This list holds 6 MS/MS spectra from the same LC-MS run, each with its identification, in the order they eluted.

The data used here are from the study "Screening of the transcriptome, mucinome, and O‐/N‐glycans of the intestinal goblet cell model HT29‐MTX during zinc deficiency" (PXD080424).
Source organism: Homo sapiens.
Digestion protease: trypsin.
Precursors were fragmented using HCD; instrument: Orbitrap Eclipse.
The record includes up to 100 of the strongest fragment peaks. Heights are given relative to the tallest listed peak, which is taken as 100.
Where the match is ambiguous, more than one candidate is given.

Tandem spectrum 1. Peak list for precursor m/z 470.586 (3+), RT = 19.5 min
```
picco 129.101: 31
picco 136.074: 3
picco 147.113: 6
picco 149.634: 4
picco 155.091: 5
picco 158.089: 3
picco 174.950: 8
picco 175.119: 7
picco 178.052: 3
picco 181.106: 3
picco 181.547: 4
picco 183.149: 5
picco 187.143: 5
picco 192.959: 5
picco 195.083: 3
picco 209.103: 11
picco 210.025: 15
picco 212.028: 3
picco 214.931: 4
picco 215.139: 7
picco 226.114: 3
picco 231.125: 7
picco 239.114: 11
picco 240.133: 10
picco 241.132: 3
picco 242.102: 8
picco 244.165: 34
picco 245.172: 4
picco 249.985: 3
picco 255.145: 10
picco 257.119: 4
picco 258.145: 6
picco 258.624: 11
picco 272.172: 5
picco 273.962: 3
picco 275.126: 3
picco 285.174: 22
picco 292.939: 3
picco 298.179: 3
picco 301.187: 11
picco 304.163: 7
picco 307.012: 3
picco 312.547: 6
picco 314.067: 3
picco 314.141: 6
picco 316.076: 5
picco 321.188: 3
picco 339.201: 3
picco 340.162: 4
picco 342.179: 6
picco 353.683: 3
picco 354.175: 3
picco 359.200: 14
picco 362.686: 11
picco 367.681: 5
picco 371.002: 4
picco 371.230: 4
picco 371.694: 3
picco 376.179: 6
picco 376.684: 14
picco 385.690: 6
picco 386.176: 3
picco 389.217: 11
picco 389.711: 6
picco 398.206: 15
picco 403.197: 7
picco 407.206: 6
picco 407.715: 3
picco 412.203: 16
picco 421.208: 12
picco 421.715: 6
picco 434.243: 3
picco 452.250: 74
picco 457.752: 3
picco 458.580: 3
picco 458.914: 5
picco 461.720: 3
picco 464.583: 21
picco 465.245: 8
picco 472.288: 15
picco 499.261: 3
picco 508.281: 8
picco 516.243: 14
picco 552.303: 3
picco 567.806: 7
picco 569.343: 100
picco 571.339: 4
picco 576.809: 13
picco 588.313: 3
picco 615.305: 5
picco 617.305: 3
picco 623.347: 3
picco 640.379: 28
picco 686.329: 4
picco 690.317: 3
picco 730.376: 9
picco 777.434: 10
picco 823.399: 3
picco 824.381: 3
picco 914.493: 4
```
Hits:
1. EKHTHHAPLSPR (0.99)
Matched intensity: 45%
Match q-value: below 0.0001
Neutral mass: 1408.736 Da
Order not fixed by the main ion series: E1-K2
Assignments: y1 175.119, y2 272.172, y3 359.200, y4 472.288, y5 569.343, y5²⁺ 285.174, y6 640.379, y7 777.434, y7²⁺ 389.217, y8 914.493, y8²⁺ 457.752, y9²⁺ 508.281, y10²⁺ 576.809, b2 258.145, b6²⁺ 385.690, b7²⁺ 421.208, y2-NH3 255.145, y3-NH3 342.179, y6-NH3 623.347, y10-H2O²⁺ 567.806, b2-H2O 240.133, b5-H2O 615.305, b6-H2O²⁺ 376.684, b7-H2O 823.399, b7-NH3 824.381, b7-H2O²⁺ 412.203, prec-H2O³⁺ 464.583, int. HA 209.103, int. HT 239.114, int. HH 275.126, int. PLS 298.179

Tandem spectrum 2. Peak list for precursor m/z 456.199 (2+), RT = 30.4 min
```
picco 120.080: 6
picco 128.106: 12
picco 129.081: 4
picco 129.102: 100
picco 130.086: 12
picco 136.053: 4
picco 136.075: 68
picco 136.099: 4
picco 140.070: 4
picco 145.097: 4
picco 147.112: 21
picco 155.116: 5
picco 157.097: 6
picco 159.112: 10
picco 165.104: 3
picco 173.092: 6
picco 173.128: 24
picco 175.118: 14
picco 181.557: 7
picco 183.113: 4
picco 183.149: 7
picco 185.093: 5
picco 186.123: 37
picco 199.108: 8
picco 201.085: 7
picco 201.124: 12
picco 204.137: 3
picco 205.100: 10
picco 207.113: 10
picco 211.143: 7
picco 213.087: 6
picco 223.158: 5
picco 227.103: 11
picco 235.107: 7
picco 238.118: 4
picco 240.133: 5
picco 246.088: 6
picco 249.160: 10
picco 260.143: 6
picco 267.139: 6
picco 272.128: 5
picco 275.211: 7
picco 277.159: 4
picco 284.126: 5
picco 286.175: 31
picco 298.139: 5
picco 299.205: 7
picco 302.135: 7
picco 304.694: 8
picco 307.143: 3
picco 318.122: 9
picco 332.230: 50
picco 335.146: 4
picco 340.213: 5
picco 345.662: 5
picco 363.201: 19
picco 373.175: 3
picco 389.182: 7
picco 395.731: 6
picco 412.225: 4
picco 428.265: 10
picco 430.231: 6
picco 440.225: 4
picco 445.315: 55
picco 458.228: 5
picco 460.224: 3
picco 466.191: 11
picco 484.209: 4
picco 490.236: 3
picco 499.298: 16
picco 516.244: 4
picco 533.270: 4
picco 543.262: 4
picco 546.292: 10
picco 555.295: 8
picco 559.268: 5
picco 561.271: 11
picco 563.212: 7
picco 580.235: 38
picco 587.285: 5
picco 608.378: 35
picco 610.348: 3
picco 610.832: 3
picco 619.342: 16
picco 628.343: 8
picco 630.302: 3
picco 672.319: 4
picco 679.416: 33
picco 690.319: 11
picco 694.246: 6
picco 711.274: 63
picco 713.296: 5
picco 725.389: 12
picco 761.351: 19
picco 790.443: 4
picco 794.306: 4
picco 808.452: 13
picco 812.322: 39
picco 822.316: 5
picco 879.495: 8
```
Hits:
1. VTMNMC(+57.02)R (0.99)
Matched intensity: 20%
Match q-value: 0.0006
Neutral mass: 910.383 Da
Order not fixed by the main ion series: none
Assignments: y1 175.118, y2 335.146, y3 466.191, y4 580.235, y5 711.274, y6 812.322, b2 201.124, y2-NH3 318.122, y4-NH3 563.212, y5-NH3 694.246, y6-H2O 794.306, b2-H2O 183.113, a2 173.128
Probably mixed in: MKETAEAYLGKK [z=3] - y1 147.112, b2 260.143, y3 332.230, b3 389.182, y4 445.315, b4 490.236, b5 561.271, y5 608.378, y6 679.416, b7 761.351, y7 808.452, y8 879.495

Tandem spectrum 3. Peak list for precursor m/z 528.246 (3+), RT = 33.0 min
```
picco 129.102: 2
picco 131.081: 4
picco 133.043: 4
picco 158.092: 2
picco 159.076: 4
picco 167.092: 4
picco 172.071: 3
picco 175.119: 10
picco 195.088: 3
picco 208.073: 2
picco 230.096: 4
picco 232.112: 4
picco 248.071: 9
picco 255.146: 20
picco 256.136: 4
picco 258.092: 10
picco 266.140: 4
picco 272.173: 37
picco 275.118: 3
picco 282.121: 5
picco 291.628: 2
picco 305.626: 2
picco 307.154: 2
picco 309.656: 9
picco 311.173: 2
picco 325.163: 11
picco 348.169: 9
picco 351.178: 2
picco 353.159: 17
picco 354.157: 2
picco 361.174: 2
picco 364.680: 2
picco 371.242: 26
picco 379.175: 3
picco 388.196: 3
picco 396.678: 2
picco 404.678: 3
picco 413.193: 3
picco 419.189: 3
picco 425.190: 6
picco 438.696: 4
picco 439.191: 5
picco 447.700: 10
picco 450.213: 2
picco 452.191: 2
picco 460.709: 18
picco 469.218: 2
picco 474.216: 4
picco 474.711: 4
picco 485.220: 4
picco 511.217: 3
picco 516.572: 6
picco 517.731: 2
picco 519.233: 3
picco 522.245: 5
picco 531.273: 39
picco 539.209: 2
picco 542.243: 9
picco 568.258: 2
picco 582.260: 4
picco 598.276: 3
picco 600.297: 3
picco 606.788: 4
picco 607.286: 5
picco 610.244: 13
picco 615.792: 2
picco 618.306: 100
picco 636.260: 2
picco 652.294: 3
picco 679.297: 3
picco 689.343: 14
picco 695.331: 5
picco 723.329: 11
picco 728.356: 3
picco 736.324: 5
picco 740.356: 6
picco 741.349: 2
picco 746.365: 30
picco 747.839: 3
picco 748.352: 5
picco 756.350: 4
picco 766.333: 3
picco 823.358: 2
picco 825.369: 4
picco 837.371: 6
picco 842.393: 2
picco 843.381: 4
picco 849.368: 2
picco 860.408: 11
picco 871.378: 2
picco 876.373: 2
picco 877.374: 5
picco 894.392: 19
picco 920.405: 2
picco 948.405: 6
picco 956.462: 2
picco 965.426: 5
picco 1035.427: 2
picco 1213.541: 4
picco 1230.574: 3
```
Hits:
1. ASGHPC(+57.02)LNGASC(+57.02)VPR (0.99)
Matched intensity: 80%
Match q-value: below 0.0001
Neutral mass: 1581.716 Da
Order not fixed by the main ion series: G3-H4
Assignments: y1 175.119, y2 272.173, y3 371.242, y4 531.273, y4²⁺ 266.140, y5 618.306, y5²⁺ 309.656, y6 689.343, y7 746.365, y8 860.408, y11 1230.574, y11²⁺ 615.792, y14²⁺ 756.350, b2 159.076, b4 353.159, b5 450.213, b6 610.244, b6²⁺ 305.626, b7 723.329, b8 837.371, b8²⁺ 419.189, b9 894.392, b9²⁺ 447.700, b10 965.426, y1-NH3 158.092, y2-NH3 255.146, y5-H2O 600.297, y7-H2O 728.356, y7-H2O²⁺ 364.680, y8-H2O 842.393, y8-NH3 843.381, y9-NH3 956.462, y11-NH3 1213.541, y11-H2O²⁺ 606.788, y14-NH3²⁺ 747.839, b9-NH3 877.374, b9-H2O²⁺ 438.696, b9-NH3²⁺ 439.191, b10-NH3 948.405, b10-H2O²⁺ 474.216, b10-NH3²⁺ 474.711, b11-NH3 1035.427, b11-H2O²⁺ 517.731, a2 131.081, a4 325.163, a7 695.331, prec-H2O³⁺ 522.245, int. GH-CO 167.092, int. NG 172.071, int. GH 195.088, int. PC(+57.02)-CO 230.096, int. SC(+57.02) 248.071, int. PC(+57.02) 258.092, int. SGH 282.121, int. SGHP 379.175, int. PC(+57.02)LN 485.220, int. PC(+57.02)LNG 542.243, Imm-C(cam) 133.043, y11-H2O²⁺ M+1 607.286

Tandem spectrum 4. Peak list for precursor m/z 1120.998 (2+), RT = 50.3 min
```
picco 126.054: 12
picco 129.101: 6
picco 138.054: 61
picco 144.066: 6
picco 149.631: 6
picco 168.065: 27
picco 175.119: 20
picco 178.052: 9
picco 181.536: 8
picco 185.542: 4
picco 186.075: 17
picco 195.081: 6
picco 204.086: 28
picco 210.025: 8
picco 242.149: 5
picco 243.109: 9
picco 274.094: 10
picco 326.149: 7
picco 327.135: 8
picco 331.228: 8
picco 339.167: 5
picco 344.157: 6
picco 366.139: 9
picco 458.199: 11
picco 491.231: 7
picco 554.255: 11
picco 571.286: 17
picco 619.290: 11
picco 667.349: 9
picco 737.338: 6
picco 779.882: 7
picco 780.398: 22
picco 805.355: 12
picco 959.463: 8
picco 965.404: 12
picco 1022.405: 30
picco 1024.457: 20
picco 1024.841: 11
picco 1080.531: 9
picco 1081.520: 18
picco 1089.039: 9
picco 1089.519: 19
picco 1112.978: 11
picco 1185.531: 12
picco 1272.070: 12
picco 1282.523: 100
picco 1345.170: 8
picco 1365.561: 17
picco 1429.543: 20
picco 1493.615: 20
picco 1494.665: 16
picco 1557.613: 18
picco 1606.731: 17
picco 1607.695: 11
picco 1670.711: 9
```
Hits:
1. NTQNLLQM(+15.99)PYGC(+57.02)GEQNMAR (0.99)
Matched intensity: 44%
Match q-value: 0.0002
Neutral mass: 2239.981 Da
Order not fixed by the main ion series: N1-Q3, P9-Y10, G13-E14, N16-A18
Assignments: y1 175.119, y4 491.231, y5 619.290, y7 805.355, y8 965.404, y9 1022.405, y11 1282.523, y12 1429.543, y13 1557.613, y14 1670.711, b3 344.157, b4 458.199, b5 571.286, b8 959.463, y12-CH4SO 1365.561, y13-CH4SO 1493.615, b3-H2O 326.149, b3-NH3 327.135, b5-NH3 554.255, b6-NH3 667.349

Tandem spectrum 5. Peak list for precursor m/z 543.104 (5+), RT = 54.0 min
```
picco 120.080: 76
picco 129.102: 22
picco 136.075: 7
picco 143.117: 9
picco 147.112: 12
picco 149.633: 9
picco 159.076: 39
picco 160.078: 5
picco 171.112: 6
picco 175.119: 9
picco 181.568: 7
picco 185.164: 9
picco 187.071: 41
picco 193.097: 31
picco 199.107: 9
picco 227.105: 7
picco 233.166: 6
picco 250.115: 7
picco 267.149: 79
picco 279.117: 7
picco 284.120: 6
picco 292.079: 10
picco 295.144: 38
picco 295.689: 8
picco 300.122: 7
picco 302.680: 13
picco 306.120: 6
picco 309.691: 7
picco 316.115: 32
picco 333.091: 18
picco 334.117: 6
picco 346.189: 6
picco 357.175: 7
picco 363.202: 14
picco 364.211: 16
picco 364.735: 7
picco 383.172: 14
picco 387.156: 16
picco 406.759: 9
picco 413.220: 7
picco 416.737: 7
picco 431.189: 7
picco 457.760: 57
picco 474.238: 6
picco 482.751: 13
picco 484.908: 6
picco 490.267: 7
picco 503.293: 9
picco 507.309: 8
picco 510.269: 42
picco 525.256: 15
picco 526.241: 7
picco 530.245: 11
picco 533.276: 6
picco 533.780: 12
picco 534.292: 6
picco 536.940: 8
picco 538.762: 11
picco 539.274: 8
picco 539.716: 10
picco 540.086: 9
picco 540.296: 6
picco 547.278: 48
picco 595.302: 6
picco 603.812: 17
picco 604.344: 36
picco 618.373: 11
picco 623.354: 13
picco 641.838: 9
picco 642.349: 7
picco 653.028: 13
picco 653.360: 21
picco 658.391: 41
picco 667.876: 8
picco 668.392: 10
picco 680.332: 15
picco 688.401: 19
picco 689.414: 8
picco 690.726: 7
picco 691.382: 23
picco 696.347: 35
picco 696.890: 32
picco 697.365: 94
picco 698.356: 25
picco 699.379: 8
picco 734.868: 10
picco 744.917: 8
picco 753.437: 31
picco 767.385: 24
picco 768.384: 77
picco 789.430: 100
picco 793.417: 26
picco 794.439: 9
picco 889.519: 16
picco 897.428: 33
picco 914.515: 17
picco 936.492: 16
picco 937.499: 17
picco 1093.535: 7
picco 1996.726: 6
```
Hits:
1. KPVHGVMTNEIIFNNKVVSPGFRK (0.90)
Matched intensity: 21%
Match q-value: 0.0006
Neutral mass: 2710.484 Da
Order not fixed by the main ion series: K1-V6, M7-N9, N14-K16, G21-R23
Assignments: y1 147.112, y4 507.309, y5²⁺ 302.680, y6 691.382, y8 889.519, y11²⁺ 623.354, y12²⁺ 696.890, y13²⁺ 753.437, b6 618.373, b6²⁺ 309.691, b9²⁺ 482.751, b10 1093.535, b10²⁺ 547.278, b11²⁺ 603.812, y1-H2O 129.102, y13-NH3²⁺ 744.917, b9-NH3²⁺ 474.238, b10-NH3²⁺ 538.762, b11-NH3²⁺ 595.302, Imm-F 120.080
Probably mixed in: DAEAWFTSR [z=2] - y1 175.119, b2 187.071, b3 316.115, y4 510.269, y5 696.347, y6 767.385

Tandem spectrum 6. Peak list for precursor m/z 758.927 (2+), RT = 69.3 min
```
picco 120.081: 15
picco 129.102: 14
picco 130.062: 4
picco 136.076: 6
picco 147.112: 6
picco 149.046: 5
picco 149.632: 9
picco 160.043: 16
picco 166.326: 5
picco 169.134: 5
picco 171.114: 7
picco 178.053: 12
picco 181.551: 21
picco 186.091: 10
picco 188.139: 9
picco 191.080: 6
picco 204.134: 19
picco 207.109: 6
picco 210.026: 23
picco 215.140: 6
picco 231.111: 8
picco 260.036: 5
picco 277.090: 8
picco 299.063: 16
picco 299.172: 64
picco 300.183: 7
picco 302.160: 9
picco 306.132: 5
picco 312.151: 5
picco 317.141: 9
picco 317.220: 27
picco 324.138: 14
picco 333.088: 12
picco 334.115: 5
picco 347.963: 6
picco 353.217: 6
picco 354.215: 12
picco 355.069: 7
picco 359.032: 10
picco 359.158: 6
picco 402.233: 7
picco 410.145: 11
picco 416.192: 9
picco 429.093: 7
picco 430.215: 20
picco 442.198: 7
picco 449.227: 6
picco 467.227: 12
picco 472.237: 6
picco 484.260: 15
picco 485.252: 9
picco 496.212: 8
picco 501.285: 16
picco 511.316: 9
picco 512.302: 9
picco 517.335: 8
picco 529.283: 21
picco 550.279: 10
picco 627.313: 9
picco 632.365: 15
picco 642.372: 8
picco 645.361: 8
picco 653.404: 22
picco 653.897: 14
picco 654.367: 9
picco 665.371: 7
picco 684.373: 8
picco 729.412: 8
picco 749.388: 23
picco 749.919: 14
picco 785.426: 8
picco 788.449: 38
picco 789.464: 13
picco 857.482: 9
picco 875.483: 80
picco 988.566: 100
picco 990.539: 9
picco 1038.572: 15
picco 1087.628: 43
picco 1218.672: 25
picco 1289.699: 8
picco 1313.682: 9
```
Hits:
1. LGQMVLSGVDTVLGK (0.99)
Matched intensity: 48%
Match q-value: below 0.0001
Neutral mass: 1515.839 Da
Order not fixed by the main ion series: L1-G2, G8-V9, T11-V12
Assignments: y1 147.112, y2 204.134, y3 317.220, y5 517.335, y6 632.365, y8 788.449, y9 875.483, y10 988.566, y11 1087.628, y12 1218.672, b2 171.114, b3 299.172, b4 430.215, b5 529.283, b6 642.372, y1-H2O 129.102, y9-H2O 857.482, y13-NH3²⁺ 665.371, a5 501.285, prec-H2O²⁺ 749.919, int. SGVD 359.158